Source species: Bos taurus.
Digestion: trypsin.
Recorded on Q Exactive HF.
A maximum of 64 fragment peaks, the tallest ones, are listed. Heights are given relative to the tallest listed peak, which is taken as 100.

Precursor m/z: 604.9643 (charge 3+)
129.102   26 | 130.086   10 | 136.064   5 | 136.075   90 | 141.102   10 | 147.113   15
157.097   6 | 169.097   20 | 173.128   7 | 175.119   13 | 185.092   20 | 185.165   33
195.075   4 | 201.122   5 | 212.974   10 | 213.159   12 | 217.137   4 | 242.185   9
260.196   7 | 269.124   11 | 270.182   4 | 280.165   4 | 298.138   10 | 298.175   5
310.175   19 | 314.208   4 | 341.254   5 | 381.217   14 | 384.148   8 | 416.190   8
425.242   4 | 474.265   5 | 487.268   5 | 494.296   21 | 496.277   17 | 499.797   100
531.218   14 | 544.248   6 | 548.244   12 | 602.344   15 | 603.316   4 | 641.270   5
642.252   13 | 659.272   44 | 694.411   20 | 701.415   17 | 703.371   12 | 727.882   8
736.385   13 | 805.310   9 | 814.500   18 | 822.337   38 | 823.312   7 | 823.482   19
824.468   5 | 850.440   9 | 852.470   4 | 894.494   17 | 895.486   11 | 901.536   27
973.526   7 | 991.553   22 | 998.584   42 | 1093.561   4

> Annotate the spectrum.
147.113 y1
310.175 y2
381.217 y3
494.296 y4
694.411 y6
894.494 y8
991.553 y9
496.277 y9++
384.148 b4
531.218 b5
659.272 b6
822.337 b7
129.102 y1-H2O
130.086 y1-NH3
973.526 y9-H2O
487.268 y9-H2O++
195.075 b2-H2O
641.270 b6-H2O
642.252 b6-NH3
805.310 b7-NH3
185.092 a2
141.102 PA-CO internal
169.097 PA internal
173.128 TV-CO internal
185.165 VL-CO internal
201.122 TV internal
213.159 VL internal
269.124 PGN internal
298.138 PAE internal
314.208 TVL internal
416.190 PGNF internal
544.248 PGNFQ internal
136.075 Imm-Y

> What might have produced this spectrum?
1. DPGNFQYPAETVLAYK | firm
Probably mixed in: LKVPPAINQFTQALDR (3+, m/z 604.34): y1 175.119, b2 242.185, b3 341.254, y4 474.265, y6 703.371, y7 850.440